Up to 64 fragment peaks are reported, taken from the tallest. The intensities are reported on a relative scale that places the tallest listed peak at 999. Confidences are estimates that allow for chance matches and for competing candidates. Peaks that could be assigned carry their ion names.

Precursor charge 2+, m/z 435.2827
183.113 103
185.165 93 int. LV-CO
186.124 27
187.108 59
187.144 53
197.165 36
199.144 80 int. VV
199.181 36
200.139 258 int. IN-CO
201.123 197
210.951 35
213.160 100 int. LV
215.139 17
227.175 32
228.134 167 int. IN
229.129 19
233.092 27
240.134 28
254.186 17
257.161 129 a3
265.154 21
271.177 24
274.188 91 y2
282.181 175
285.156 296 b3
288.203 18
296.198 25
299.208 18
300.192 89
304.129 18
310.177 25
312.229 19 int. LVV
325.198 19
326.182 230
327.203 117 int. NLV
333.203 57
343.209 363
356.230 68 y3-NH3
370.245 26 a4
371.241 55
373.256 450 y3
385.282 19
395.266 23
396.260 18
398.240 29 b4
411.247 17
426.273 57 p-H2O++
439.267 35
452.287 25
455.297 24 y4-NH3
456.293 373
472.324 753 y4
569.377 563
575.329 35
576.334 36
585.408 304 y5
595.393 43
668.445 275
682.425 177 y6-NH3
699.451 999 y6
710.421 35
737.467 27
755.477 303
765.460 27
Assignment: GINLVVVR (confidence 95%)
Modifications: none
Formula: C39H72N12O10
Monoisotopic mass: 868.5494 Da
Precursor error: +1.6 ppm
Species: Chlorobaculum tepidum
Observed mass: 868.551 Da
Residues the ladder does not order: G1-I2, V7-R8
Further peaks fit a co-eluting peptide: LSVLLPAR (2+), giving b2 at 201.123; b3 at 300.192; y3 at 343.209; y4 at 456.293; y5 at 569.377; y6 at 668.445; y7 at 755.477

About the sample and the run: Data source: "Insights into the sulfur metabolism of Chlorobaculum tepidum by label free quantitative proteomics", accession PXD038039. The biological material was derived from Chlorobaculum tepidum TLS. The sample: material: whole cell lysate; time: 20 hours post incubation. Protease used: trypsin. The fragments were produced by HCD.